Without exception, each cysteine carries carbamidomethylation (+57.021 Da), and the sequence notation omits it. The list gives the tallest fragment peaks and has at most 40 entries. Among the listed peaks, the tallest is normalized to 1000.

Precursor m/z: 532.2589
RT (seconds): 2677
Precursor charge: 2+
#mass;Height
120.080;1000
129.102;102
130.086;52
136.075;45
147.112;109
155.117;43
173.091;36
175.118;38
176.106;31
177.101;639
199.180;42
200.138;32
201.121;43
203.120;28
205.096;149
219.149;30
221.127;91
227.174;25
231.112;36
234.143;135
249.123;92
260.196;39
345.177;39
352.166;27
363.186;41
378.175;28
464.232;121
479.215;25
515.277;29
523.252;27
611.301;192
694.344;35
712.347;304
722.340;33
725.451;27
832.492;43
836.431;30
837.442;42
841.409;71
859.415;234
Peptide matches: {"GFFTFTESK": "99%"}
Modifications: none
Elemental formula: C51H70N10O15
Calculated monoisotopic mass: 1062.5022 Da
Error: +1.0 ppm
Backbone bonds with an ion: 7 of 8
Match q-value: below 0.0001
Protein: E3 ubiquitin-protein ligase etc-1 (etc-1, O17736)
Organism: Caenorhabditis elegans
Precursor neutral mass: 1062.503 Da
What each peak is:
| m/z | ion |
|---|---|
| 120.080 | immonium F |
| 177.101 | a2 |
| 712.347 | y6 |
| 859.415 | y7 |
| 611.301 | y5 |
| 205.096 | b2 |
| 234.143 | y2 |
| 464.232 | y4 |
| 147.112 | y1 |
| 129.102 | y1-18 |
| 249.123 | int(FT) |
| 221.127 | int(FT-28) |
| 841.409 | y7-18 |
| 130.086 | y1-17 |
| 363.186 | y3 |
| 345.177 | y3-18 |
| 231.112 | int(FT-18) |
| 352.166 | b3 |
| 523.252 | precursor-18(2+) |

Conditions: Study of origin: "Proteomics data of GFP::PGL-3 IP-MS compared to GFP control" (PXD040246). Taxon: Caenorhabditis elegans. Experimental condition: material: embryos; treatment: heat stress (26 °C); extract: GFP-Trap immunoprecipitation. Proteins were proteolysed with trypsin. These are HCD spectra acquired on Orbitrap Exploris 480.